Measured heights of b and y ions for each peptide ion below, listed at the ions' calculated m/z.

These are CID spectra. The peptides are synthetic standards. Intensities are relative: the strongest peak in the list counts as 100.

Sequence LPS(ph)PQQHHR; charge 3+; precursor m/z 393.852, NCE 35
175.119/6.5%[y1]  211.144/13.0%[b2]
225.122/2.2%[y3++]  312.178/6.5%[y2]
353.181/2.2%[y5++]  378.142/15.2%[b3]
401.707/30.4%[y6++]  434.689/2.2%[b7++]
449.237/4.3%[y3]  485.206/78.3%[y7++]
503.219/6.5%[b8++]  533.733/100.0%[y8++]
577.295/2.2%[y4]

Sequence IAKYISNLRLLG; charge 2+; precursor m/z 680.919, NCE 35
313.223/6.0%[b3]  458.309/16.0%[y4]
476.287/31.0%[b4]  524.811/1.0%[y9++]
530.319/8.0%[b9++]  571.393/10.0%[y5]
586.861/27.0%[b10++]  589.371/100.0%[b5]
624.377/25.0%[y11++]  643.403/73.0%[b11++]
685.436/3.0%[y6]  772.468/53.0%[y7]
790.446/4.0%[b7]  885.552/58.0%[y8]
903.530/4.0%[b8]  1048.615/55.0%[y9]
1059.631/5.0%[b9]  1172.715/2.0%[b10]
1176.710/4.0%[y10]

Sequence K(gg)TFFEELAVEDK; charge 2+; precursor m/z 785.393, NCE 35
262.140/13.0%[y2]  337.690/1.0%[y6++]
344.193/16.0%[b2]  391.182/20.0%[y3]
402.211/1.0%[y7++]  490.251/25.0%[y4]
491.261/22.0%[b3]  505.253/1.0%[b7++]
540.772/1.0%[b8++]  561.288/33.0%[y5]
638.330/16.0%[b4]  654.827/1.0%[b10++]
664.324/1.0%[y11++]  674.372/23.0%[y6]
767.372/38.0%[b5]  803.415/22.0%[y7]
896.415/11.0%[b6]  932.457/40.0%[y8]
1009.499/19.0%[b7]  1079.526/62.0%[y9]
1080.536/42.0%[b8]  1179.604/36.0%[b9]
1226.594/100.0%[y10]  1308.647/14.0%[b10]
1327.642/19.0%[y11]  1423.674/8.0%[b11]

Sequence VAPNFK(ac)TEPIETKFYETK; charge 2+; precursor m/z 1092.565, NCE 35
529.277/4.0%[b5]  540.266/2.0%[y4]
687.335/2.0%[y5]  699.382/2.0%[b6]
815.430/2.0%[y6]  828.430/1.0%[y13++]
901.964/4.0%[y14++]  904.467/1.0%[b15++]
916.477/5.0%[y7]  929.473/4.0%[b8]
958.986/1.0%[y15++]  1007.512/100.0%[y16++]
1043.031/5.0%[y17++]  1045.520/4.0%[y8]
1255.657/23.0%[y10]  1268.652/1.0%[b11]
1384.699/9.0%[y11]  1485.747/13.0%[y12]
1644.863/2.0%[b14]  1655.853/5.0%[y13]
1807.927/1.0%[b15]  1936.969/2.0%[b16]